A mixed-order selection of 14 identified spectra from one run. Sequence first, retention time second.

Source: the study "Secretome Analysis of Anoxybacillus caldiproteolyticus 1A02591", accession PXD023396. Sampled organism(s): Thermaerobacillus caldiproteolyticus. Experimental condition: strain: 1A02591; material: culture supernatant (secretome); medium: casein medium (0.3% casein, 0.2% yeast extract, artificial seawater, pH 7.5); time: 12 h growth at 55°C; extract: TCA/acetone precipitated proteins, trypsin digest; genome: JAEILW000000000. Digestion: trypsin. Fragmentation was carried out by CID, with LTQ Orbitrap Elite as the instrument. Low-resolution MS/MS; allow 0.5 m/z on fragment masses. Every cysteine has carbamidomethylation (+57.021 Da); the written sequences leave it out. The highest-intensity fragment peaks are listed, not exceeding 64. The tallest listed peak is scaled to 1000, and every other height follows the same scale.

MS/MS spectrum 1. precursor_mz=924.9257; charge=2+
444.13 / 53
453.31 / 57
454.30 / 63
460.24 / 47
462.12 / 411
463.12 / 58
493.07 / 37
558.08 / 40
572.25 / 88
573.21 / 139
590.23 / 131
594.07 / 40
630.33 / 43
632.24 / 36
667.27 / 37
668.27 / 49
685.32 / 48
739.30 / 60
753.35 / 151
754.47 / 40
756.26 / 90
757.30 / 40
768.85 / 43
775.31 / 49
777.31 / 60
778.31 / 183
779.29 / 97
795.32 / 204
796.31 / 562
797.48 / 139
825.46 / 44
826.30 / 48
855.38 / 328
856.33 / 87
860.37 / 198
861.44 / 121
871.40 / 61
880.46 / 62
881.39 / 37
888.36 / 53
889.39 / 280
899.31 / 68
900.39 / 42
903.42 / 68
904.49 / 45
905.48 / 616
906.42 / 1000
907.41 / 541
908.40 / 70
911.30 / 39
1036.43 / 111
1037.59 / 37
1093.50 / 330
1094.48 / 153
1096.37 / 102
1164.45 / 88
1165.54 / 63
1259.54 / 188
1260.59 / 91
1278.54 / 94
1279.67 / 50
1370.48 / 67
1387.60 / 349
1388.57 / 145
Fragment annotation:
462.12 → y4
590.23 → y5
753.35 → y6
1036.43 → y9
1093.50 → y10
1164.45 → y11
1278.54 → y12
685.32 → b6
756.26 → b7
1096.37 → b11
1259.54 → b12
1387.60 → b13
444.13 → y4-H2O
572.25 → y5-H2O
573.21 → y5-NH3
903.42 → y8-H2O
667.27 → b6-H2O
668.27 → b6-NH3
739.30 → b7-NH3
795.32 → b8-H2O
796.31 → b8-NH3
911.30 → b9-NH3
1370.48 → b13-NH3
463.12 → y4+i
754.47 → y6+i
757.30 → b7+i
797.48 → b8-NH3+i
904.49 → y8-H2O+i
1037.59 → y9+i
1094.48 → y10+i
1165.54 → y11+i
1260.59 → b12+i
1279.67 → y12+i
Sequences that fit:
  VVDEQNAGDPAYQPMSK (confidence 0.99)
tR = 44.3 min

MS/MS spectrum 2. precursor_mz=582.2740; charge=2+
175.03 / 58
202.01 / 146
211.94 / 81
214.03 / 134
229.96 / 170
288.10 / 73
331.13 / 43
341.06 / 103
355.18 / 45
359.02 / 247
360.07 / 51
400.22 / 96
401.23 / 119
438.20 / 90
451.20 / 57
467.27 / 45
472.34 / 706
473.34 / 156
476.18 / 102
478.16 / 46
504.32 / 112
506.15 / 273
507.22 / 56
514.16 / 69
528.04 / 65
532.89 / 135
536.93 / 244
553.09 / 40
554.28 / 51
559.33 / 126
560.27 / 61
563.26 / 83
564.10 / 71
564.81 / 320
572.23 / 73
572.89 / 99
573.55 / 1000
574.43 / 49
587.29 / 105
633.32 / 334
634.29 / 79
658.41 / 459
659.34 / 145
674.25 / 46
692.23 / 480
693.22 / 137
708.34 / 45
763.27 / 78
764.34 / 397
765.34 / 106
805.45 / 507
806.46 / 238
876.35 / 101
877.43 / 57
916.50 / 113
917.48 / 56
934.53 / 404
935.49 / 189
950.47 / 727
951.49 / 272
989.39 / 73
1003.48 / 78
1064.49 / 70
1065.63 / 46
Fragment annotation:
504.32 → y4
633.32 → y5
764.34 → y6
950.47 → y7
1064.49 → y8
532.89 → y8^2
214.03 → b2
400.22 → b3
514.16 → b4-NH3
989.39 → a8
573.55 → prec-H2O^2
634.29 → y5+i
765.34 → y6+i
951.49 → y7+i
1065.63 → y8+i
Sequences that fit:
  VNWMEEVEK (confidence 0.98)
tR = 76.7 min

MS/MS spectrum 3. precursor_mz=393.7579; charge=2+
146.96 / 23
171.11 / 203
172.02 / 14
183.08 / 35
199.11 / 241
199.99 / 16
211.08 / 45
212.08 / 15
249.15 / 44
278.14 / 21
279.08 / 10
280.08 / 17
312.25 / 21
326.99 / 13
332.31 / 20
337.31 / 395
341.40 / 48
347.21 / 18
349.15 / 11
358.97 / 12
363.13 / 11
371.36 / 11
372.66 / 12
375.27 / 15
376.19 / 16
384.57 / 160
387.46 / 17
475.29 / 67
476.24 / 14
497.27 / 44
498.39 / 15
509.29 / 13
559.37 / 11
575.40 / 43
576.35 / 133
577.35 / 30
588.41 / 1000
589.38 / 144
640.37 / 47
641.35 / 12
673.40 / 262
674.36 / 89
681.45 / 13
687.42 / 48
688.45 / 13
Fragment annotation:
146.96 → y1
475.29 → y4
588.41 → y5
687.42 → y6
199.11 → b2
312.25 → b3
640.37 → b6
171.11 → a2
384.57 → prec-H2O^2
476.24 → y4+i
589.38 → y5+i
641.35 → b6+i
688.45 → y6+i
Sequences that fit:
  VVLQSLK (confidence 0.98)
tR = 48.6 min

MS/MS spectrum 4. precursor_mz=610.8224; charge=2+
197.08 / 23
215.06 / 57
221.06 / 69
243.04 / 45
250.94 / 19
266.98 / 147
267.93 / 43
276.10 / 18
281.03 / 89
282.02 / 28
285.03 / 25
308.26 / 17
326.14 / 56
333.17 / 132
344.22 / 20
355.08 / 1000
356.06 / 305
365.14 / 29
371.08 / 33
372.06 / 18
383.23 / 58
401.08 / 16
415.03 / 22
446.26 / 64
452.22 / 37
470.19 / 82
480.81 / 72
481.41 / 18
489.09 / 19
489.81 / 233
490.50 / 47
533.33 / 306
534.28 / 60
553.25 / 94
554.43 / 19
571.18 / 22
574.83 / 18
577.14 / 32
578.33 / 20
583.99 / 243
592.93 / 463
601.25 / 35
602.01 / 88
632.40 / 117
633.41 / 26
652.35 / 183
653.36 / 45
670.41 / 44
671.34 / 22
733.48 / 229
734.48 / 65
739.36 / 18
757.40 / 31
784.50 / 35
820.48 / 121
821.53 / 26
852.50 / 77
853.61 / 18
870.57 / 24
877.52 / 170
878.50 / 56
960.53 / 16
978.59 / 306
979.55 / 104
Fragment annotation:
333.17 → y3
446.26 → y4
533.33 → y5
632.40 → y6
733.48 → y7
820.48 → y8
877.52 → y9
978.59 → y10
489.81 → y10^2
243.04 → b2
344.22 → b3
960.53 → y10-H2O
326.14 → b3-H2O
383.23 → b4-H2O
470.19 → b5-H2O
670.41 → b7-H2O
757.40 → b8-H2O
870.57 → b9-H2O
602.01 → prec-H2O^2
534.28 → y5+i
633.41 → y6+i
671.34 → b7-H2O+i
734.48 → y7+i
821.53 → y8+i
878.50 → y9+i
979.55 → y10+i
Sequences that fit:
  EITGSTVSIGEK (confidence 0.99)
tR = 46.8 min

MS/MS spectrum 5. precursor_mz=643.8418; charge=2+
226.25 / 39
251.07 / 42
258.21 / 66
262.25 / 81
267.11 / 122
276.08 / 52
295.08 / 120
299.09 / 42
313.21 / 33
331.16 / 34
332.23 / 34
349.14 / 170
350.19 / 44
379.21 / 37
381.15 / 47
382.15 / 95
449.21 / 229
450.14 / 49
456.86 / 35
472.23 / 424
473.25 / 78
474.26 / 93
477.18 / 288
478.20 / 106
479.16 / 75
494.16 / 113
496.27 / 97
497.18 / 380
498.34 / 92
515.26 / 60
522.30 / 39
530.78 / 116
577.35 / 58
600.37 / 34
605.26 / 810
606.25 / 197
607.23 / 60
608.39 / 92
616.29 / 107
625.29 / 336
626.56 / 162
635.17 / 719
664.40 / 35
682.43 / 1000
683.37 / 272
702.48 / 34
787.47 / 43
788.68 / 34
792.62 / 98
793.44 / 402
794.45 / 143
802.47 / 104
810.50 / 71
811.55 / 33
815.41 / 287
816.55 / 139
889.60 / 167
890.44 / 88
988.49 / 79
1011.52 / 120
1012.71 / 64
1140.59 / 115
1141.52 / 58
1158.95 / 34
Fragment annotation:
276.08 → y2
472.23 → y4
682.43 → y6
810.50 → y7
474.26 → y8^2
530.78 → y9^2
477.18 → b4
605.26 → b5
815.41 → b7
1011.52 → b9
1140.59 → b10
258.21 → y2-H2O
664.40 → y6-H2O
793.44 → y7-NH3
449.21 → a4
577.35 → a5
787.47 → a7
635.17 → prec-H2O^2
473.25 → y4+i
478.20 → b4+i
606.25 → b5+i
683.37 → y6+i
794.45 → y7-NH3+i
811.55 → y7+i
816.55 → b7+i
1012.71 → b9+i
1141.52 → b10+i
Sequences that fit:
  [Gln->pyro-Glu]-QDLHQPLPVEK (confidence 0.99)
tR = 60.6 min

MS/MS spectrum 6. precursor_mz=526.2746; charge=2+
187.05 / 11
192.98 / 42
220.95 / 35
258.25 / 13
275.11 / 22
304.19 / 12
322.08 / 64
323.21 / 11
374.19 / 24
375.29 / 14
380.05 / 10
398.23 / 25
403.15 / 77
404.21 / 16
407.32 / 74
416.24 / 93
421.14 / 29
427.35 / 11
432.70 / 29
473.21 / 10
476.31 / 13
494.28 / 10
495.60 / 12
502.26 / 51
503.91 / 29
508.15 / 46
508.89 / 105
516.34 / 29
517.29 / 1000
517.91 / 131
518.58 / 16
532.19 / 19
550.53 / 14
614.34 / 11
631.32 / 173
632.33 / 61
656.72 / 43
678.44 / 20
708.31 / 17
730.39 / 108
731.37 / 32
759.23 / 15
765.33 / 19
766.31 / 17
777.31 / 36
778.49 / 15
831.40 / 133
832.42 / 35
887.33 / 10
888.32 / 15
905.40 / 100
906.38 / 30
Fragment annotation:
275.11 → y2
374.19 → y3
502.26 → y4
631.32 → y5
730.39 → y6
831.40 → y7
416.24 → y7^2
220.95 → b2
322.08 → b3
421.14 → b4
777.31 → b7
905.40 → b8
403.15 → b4-H2O
192.98 → a2
517.29 → prec-H2O^2
404.21 → b4-H2O+i
632.33 → y5+i
731.37 → y6+i
778.49 → b7+i
832.42 → y7+i
906.38 → b8+i
Sequences that fit:
  GYTVEQVQK (confidence 0.99)
tR = 32.7 min

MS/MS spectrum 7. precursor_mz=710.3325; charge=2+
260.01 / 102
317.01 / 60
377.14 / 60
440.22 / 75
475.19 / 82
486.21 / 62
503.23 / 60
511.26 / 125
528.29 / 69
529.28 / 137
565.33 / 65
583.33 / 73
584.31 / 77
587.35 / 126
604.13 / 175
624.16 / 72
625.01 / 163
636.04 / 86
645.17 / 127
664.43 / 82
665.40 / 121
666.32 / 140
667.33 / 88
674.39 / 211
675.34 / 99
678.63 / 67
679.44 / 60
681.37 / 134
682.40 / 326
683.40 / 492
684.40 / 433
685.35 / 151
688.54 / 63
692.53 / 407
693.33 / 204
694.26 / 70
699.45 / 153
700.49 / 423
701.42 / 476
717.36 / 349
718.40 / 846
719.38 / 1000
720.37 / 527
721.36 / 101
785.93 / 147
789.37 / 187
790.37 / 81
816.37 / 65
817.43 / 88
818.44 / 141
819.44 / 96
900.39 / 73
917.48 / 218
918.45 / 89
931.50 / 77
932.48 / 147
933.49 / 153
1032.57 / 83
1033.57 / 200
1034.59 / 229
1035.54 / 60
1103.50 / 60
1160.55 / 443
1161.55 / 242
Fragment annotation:
377.14 → y3
587.35 → y5
674.39 → y6
789.37 → y7
917.48 → y8
1103.50 → y9
1160.55 → y10
260.01 → b2
317.01 → b3
503.23 → b4
900.39 → y8-NH3
486.21 → b4-NH3
816.37 → b7-NH3
475.19 → a4
701.42 → prec-H2O^2
675.34 → y6+i
790.37 → y7+i
918.45 → y8+i
1161.55 → y10+i
Sequences that fit:
  MQGWQDSPLTEK (confidence 0.99)
tR = 66.3 min

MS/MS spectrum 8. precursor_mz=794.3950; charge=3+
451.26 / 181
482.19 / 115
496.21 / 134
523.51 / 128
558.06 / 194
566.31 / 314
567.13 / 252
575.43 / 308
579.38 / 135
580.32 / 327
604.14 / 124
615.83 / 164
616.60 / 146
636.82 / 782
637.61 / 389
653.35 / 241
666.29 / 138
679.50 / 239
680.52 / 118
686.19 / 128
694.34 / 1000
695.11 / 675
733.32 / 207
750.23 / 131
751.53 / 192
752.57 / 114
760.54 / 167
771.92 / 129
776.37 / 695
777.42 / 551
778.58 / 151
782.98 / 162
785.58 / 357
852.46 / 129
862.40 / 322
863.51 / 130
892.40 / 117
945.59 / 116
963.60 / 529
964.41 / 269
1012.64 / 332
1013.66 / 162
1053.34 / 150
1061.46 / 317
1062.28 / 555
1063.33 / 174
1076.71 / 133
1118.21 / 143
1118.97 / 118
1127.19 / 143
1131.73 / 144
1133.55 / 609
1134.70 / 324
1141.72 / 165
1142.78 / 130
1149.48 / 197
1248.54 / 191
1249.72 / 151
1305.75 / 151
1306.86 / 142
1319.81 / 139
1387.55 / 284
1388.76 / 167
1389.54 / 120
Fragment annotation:
733.32 → y6
862.40 → y7
963.60 → y8
1133.55 → y10
1061.46 → y19^2
666.29 → b5
892.40 → b7
496.21 → b8^2
1149.48 → b10
575.43 → b10^2
1248.54 → b11
653.35 → b12^2
760.54 → b14^2
1118.21 → b20^2
566.31 → b10-H2O^2
615.83 → b11-H2O^2
751.53 → b14-H2O^2
482.19 → a4 or y8^2
863.51 → y7+i
964.41 → y8+i
1134.70 → y10+i
1249.72 → b11+i
Sequences that fit:
  CVYSRPEVASVGLTEEEAKEK (confidence 0.99)
tR = 54.9 min

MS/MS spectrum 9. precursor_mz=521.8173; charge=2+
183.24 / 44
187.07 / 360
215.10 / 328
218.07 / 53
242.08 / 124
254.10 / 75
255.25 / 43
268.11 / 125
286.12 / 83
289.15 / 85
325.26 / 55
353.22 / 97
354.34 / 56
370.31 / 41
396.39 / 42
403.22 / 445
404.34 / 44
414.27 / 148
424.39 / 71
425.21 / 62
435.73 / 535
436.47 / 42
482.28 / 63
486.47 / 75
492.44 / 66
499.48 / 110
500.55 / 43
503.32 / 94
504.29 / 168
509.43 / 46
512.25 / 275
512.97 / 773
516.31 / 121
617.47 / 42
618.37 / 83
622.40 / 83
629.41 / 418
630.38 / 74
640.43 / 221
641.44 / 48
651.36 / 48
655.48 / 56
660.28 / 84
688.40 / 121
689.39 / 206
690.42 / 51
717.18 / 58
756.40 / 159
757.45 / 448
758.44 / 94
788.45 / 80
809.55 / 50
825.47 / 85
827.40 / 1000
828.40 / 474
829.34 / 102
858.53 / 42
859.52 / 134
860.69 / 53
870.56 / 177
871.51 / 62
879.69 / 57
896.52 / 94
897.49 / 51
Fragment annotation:
218.07 → y2
289.15 → y3
403.22 → y4
516.31 → y5
629.41 → y6
757.45 → y7
870.56 → y8
435.73 → y8^2
486.47 → y9^2
286.12 → b3
414.27 → b4
640.43 → b6
825.47 → b8
896.52 → b9
268.11 → b3-H2O
509.43 → b5-H2O
622.40 → b6-H2O
512.97 → prec-H2O^2
404.34 → y4+i
630.38 → y6+i
641.44 → b6+i
758.44 → y7+i
871.51 → y8+i
897.49 → b9+i
Sequences that fit:
  ATLQLLNAAK (confidence 0.99)
tR = 70.4 min

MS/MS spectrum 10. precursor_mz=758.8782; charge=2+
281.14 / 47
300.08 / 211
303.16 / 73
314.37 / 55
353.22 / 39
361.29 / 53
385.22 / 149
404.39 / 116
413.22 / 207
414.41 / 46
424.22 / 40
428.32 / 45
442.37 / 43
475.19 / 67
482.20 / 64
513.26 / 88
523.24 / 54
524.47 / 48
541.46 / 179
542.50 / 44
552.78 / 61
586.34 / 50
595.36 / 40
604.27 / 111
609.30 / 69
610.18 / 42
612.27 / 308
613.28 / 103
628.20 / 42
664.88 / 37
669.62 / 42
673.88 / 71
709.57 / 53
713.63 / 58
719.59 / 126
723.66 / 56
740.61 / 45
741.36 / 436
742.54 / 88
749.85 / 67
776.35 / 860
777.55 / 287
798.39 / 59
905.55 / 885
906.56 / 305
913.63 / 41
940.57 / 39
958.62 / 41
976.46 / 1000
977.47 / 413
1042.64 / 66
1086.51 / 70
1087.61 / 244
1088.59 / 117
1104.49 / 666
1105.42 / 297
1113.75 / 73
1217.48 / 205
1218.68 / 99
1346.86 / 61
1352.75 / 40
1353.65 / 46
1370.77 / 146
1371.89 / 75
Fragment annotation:
303.16 → y3
404.39 → y4
475.19 → y5
604.27 → y6
719.59 → y7
776.35 → y8
905.55 → y9
976.46 → y10
1104.49 → y11
552.78 → y11^2
1217.48 → y12
609.30 → y12^2
673.88 → y13^2
709.57 → y14^2
300.08 → b3
413.22 → b4
541.46 → b5
612.27 → b6
741.36 → b7
798.39 → b8
1042.64 → b10
1370.77 → b14
586.34 → y6-H2O
1086.51 → y11-H2O
1087.61 → y11-NH3
523.24 → b5-H2O
595.36 → b6-NH3
1352.75 → b14-H2O
1353.65 → b14-NH3
385.22 → a4
513.26 → a5
749.85 → prec-H2O^2
414.41 → b4+i
542.50 → b5+i
613.28 → b6+i
742.54 → b7+i
906.56 → y9+i
977.47 → y10+i
1088.59 → y11-NH3+i
1105.42 → y11+i
1218.68 → y12+i
1371.89 → b14+i
Sequences that fit:
  VAEIQAEGDEATGVK (confidence 0.99)
tR = 43.5 min

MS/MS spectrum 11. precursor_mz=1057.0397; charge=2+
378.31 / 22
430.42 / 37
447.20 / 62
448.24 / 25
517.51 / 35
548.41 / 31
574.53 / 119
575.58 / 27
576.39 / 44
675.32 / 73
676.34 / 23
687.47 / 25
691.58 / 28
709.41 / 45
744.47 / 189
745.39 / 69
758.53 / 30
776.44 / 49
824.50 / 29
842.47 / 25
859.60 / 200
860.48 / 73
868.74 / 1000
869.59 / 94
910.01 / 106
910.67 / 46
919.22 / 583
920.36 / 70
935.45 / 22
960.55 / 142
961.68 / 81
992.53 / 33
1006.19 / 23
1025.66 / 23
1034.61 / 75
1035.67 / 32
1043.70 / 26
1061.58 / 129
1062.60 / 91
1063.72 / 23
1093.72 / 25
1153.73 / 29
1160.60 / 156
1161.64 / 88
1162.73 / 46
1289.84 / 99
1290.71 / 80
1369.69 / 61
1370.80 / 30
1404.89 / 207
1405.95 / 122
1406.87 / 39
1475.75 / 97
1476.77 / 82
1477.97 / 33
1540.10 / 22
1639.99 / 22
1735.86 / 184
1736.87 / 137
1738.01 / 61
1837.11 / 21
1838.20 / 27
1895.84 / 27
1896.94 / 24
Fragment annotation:
430.42 → y4
517.51 → y5
574.53 → y6
687.47 → y7
744.47 → y8
960.55 → y10
1061.58 → y11
1160.60 → y12
1289.84 → y13
1404.89 → y14
1475.75 → y15
1735.86 → y17
868.74 → y17^2
919.22 → y18^2
378.31 → b3
709.41 → b6
824.50 → b7
1369.69 → b12
1895.84 → b18
842.47 → y9-NH3
1043.70 → y11-H2O
910.01 → y18-H2O^2
935.45 → b8-H2O
1034.61 → b9-H2O
447.20 → a4
859.60 → y9 or y17-H2O^2
575.58 → y6+i
745.39 → y8+i
961.68 → y10+i
1035.67 → b9-H2O+i
1062.60 → y11+i
1161.64 → y12+i
1290.71 → y13+i
1370.80 → b12+i
1405.95 → y14+i
1476.77 → y15+i
1736.87 → y17+i
1896.94 → b18+i
Sequences that fit:
  YITPYADEVTTDGLGSLVAK (confidence 0.99)
tR = 86.1 min

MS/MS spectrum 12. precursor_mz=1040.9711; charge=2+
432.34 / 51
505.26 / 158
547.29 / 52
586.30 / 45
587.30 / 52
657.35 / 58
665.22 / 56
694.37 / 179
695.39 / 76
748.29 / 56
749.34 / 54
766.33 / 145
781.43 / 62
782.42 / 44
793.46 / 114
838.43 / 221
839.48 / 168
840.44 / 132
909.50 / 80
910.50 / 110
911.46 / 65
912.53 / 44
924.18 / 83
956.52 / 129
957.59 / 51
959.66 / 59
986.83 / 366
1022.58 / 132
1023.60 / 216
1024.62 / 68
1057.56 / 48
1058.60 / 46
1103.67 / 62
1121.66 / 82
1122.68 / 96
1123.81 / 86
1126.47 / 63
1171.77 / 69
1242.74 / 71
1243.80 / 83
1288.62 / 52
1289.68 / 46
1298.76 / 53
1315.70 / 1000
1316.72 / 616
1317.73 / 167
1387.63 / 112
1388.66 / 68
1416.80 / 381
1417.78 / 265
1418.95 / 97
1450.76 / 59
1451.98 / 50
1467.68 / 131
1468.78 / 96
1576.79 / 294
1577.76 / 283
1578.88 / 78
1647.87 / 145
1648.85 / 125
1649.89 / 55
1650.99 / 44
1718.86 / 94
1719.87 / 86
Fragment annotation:
432.34 → y4
547.29 → y5
694.37 → y6
793.46 → y7
956.52 → y8
1103.67 → y9
1315.70 → y11
1416.80 → y12
1576.79 → y13
1647.87 → y14
1718.86 → y15
924.18 → y16^2
505.26 → b5
665.22 → b6
766.33 → b7
1288.62 → b11
1387.63 → b12
1298.76 → y11-NH3
748.29 → b7-H2O
695.39 → y6+i
957.59 → y8+i
1289.68 → b11+i
1316.72 → y11+i
1388.66 → b12+i
1417.78 → y12+i
1577.76 → y13+i
1648.85 → y14+i
1719.87 → y15+i
Sequences that fit:
  AYQAACTPDFYVFDGDLK (confidence 0.99)
tR = 86.9 min

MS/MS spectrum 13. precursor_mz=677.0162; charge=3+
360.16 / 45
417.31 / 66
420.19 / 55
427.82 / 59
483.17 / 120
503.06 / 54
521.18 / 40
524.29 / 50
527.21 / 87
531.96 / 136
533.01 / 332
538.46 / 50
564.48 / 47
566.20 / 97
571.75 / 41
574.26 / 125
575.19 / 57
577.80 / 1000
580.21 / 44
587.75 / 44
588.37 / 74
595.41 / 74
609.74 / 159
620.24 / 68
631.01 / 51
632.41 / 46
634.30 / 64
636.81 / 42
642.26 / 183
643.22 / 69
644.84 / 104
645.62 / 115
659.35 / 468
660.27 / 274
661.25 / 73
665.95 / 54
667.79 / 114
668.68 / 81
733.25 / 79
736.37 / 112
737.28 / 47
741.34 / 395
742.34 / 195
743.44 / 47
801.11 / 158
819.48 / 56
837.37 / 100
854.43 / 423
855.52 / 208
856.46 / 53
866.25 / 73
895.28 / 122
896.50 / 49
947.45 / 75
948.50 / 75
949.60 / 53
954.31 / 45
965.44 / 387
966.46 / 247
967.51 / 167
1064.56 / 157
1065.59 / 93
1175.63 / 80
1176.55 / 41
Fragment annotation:
527.21 → y4
642.26 → y5
741.34 → y6
854.43 → y7
427.82 → y7^2
967.51 → y8
1064.56 → y9
533.01 → y9^2
801.11 → y14^2
566.20 → b5
736.37 → b7
837.37 → b8
483.17 → b9^2
531.96 → b10^2
1175.63 → b11
644.84 → b12^2
819.48 → b8-H2O
947.45 → b9-H2O
965.44 → b9 or y17^2
643.22 → y5+i
737.28 → b7+i
742.34 → y6+i
855.52 → y7+i
1065.59 → y9+i
1176.55 → b11+i
Sequences that fit:
  VAEEHGITQPILVDNEHK (confidence 0.99)
tR = 52.0 min

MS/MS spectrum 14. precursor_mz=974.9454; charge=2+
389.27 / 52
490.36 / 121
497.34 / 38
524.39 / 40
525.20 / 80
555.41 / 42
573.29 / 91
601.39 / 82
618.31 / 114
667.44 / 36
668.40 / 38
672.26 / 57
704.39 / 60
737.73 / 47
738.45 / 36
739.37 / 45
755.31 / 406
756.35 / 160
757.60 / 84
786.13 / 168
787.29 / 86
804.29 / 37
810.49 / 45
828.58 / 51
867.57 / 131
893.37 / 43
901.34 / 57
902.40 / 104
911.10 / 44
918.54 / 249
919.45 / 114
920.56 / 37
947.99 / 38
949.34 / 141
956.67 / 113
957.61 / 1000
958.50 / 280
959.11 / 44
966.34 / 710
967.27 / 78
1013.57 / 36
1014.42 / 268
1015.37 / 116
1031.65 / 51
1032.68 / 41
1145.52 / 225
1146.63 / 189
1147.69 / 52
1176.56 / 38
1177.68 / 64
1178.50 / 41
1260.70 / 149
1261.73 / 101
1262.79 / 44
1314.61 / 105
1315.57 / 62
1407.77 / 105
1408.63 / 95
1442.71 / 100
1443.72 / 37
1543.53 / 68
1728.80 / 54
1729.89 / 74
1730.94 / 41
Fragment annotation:
389.27 → y4
490.36 → y5
618.31 → y6
755.31 → y7
1145.52 → y10
573.29 → y10^2
1260.70 → y11
1407.77 → y12
704.39 → y12^2
786.13 → y13^2
867.57 → y14^2
911.10 → y15^2
804.29 → b6
601.39 → y6-NH3
738.45 → y7-NH3
524.39 → b4-H2O
525.20 → b4-NH3
672.26 → b5-NH3
901.34 → b7-NH3
1014.42 → b8-NH3
1176.56 → b9-H2O
1177.68 → b9-NH3
1314.61 → b10-NH3
1442.71 → b11-NH3
1728.80 → b14-NH3
918.54 → y8 or b7
966.34 → prec-H2O^2
756.35 → y7+i
1015.37 → b8-NH3+i
1146.63 → y10+i
1178.50 → b9-NH3+i
1261.73 → y11+i
1315.57 → b10-NH3+i
1408.63 → y12+i
1443.72 → b11-NH3+i
Sequences that fit:
  QSYYFDNLYHQTGQGK (confidence 0.99)
tR = 66.7 min